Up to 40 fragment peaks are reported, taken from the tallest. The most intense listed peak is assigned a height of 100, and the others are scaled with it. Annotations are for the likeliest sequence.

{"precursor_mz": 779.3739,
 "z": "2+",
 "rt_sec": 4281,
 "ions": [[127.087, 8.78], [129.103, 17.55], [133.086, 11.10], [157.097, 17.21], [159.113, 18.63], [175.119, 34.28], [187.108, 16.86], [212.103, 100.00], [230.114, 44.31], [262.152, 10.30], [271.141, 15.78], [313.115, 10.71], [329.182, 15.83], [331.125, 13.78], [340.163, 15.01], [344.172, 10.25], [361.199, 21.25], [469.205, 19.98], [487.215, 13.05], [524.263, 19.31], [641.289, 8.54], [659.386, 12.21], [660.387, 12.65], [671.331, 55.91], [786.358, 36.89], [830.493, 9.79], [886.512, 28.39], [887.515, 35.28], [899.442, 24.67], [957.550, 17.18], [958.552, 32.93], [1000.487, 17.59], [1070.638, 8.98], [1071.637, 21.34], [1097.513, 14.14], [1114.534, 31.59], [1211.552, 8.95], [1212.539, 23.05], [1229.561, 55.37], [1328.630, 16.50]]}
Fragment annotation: 175.119: y1 | 212.103: b2-18 | 230.114: b2 | 313.115: internal DNT-18 | 329.182: b3 | 331.125: internal DNT | 344.172: y2-17 | 361.199: y2 | 524.263: y3 | 641.289: b6-18 | 671.331: y4 | 786.358: y5 | 899.442: y6 | 1000.487: y7 | 1097.513: y8-17 | 1114.534: y8 | 1211.552: y9-18 | 1212.539: y9-17 | 1229.561: y9 | 1328.630: y10
Leading candidate: [+43.0058]-SVVDNTLDFYWR (probable, 90%)
Molecular formula: C71H100N18O22
Monoisotopic mass: 1556.7260 Da
Precursor mass error: +4.7 ppm
Explained intensity: 62%
Bonds covered: 10 of 11
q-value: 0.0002
Protein match: PEP-CTERM protein-sorting domain-containing protein (NITINOP_3193, A0A0S4KVL6)
Location: 84-95
Order taken from the database: S1-V2

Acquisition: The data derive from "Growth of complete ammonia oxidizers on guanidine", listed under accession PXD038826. The biological material was derived from Candidatus Nitrospira inopinata. The proteins underwent trypsin digestion. Acquisition: HCD on Q Exactive HF.